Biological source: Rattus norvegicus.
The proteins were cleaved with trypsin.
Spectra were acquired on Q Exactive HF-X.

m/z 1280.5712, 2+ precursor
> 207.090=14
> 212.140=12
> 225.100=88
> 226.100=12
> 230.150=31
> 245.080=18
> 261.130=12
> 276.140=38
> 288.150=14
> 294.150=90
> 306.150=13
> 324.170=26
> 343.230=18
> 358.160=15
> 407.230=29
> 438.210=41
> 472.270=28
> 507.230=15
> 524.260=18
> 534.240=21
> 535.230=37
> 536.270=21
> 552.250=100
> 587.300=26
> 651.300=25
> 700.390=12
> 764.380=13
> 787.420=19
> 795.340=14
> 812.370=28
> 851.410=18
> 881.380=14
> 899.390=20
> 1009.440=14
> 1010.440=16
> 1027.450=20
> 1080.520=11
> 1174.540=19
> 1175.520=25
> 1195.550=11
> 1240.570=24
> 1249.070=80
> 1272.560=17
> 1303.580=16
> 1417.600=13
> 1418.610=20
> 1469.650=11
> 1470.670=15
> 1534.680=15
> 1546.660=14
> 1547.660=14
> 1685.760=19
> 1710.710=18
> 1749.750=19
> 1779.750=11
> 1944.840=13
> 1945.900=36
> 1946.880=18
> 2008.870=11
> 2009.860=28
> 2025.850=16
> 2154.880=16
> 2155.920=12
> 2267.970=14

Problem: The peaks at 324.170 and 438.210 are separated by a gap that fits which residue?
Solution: A residue mass of 114.043, that of asparagine (N), matches the observed gap of 114.040.

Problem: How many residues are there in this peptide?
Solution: Residues: 21.

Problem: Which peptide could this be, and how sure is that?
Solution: {"HSVNNPYSQFQDEYSLDEIM(ox)K": "99%"}

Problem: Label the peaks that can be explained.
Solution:
552.250,b5
294.150,y2
225.100,b2
438.210,b4
535.230,b5-NH3
230.150,y2-CH4SO
407.230,y3
812.370,b7
324.170,b3
587.300,y5-CH4SO
651.300,y5
536.270,y4
534.240,b5-H2O
1027.450,b9
1418.610,b12 iso1
899.390,b8
787.420,y7-CH4SO
1174.540,b10
851.410,y7
343.230,y3-CH4SO
1010.440,b9-NH3
358.160,int LDE
207.090,b2-H2O
1547.660,b13 iso1
881.380,b8-H2O
1009.440,b9-H2O
795.340,b7-NH3
1546.660,b13
1417.600,b12
764.380,y6
306.150,b3-H2O
2008.870,y16
1779.750,b15-NH3

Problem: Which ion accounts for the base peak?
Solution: The ion observed at m/z 552.250 is b5. It represents the first 5 residues (HSVNN), charge 1+.

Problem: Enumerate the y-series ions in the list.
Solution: y2, y3, y4, y5, y6, y7 and y16.

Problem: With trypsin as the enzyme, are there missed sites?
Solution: Missed sites: 0.